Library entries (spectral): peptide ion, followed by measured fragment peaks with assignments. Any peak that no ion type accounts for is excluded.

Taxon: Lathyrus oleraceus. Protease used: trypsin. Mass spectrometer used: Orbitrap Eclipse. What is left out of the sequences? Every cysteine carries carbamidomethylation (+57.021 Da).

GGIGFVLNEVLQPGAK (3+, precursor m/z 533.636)
372.225/100[y4] 613.367/58[y6] 712.435/23[y7] 955.521/17[y9] 483.258/17[y5-NH3] 841.477/13[y8]
500.284/11[y5] 304.166/10[GFV internal] 404.230/9[a5] 177.102/9[GF-CO internal] 503.299/8[a6] 120.081/8[immonium F]
887.463/8[b9] 531.294/7[b6] 1068.604/7[y10] 244.093/6[NE internal] 228.134/6[b3] 432.225/6[b5]
185.165/6[VL-CO internal] 226.119/6[QP internal] 275.172/5[y3] 456.246/5[VLNE internal] 242.150/5[LQ internal] 870.436/5[b9-NH3]
205.097/5[GF internal] 343.162/4[NEV internal] 357.178/4[LNE internal] 285.156/4[b4] 354.215/4[y4-H2O] 417.251/4[IGFV internal]
226.082/3[NE-H2O internal] 218.150/3[y2] 644.378/3[b7] 147.113/3[y1] 129.102/3[y1-H2O] 339.204/3[LQP internal]
327.203/3[VLN internal] 938.494/3[y9-NH3] 823.465/3[y8-H2O] 200.139/3[a3] 513.280/3[b6-H2O] 869.449/3[b9-H2O]
213.160/3[VL internal] 616.382/2[a7] 741.397/2[b8-NH3] 257.161/2[y3-H2O] 1051.578/2[y10-NH3] 155.081/2[PG internal]
102.055/2[immonium E] 216.098/2[NE-CO internal]
Estimated probability: 0.99

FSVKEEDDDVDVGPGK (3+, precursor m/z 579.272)
120.080/100[immonium F] 572.304/89[y6] 358.208/87[y4] 129.101/68[y1-H2O] 1065.435/54[b9] 457.277/44[y5]
301.187/38[y3] 207.112/30[a2] 671.373/22[y7] 147.112/20[y1] 235.107/19[b2] 187.107/19[y2-NH3]
786.391/17[y8] 204.134/15[y2] 130.085/14[y1-NH3] 702.324/14[y13 2+ isotope] 720.359/14[b6] 701.818/13[y13 2+]
Estimated probability: 0.99

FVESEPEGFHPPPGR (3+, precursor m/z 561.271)
523.298/100[y5] 219.149/63[a2] 120.081/62[immonium F] 545.775/47[y10 2+] 718.333/22[y13 2+] 426.246/20[y4]
1090.538/17[y10] 660.357/16[y6] 653.812/14[y12 2+] 568.252/13[PEGFH internal] 247.144/12[b2] 709.328/12[y13-H2O 2+]
864.448/11[y8] 175.119/7[y1] 432.728/6[y8 2+] 329.193/6[y3] 227.102/6[EP internal] 284.124/5[PEG internal]
110.071/5[immonium H] 601.289/5[y11-H2O 2+] 262.152/5[y5 2+] 993.491/5[y9] 767.865/4[y14 2+] 506.271/4[y5-NH3]
330.682/4[y6 2+] 431.192/4[PEGF internal] 497.245/3[y9 2+] 610.295/3[y11 2+] 807.422/3[y7] 199.108/3[EP-CO internal]
342.155/3[GFH internal]
Estimated probability: 0.99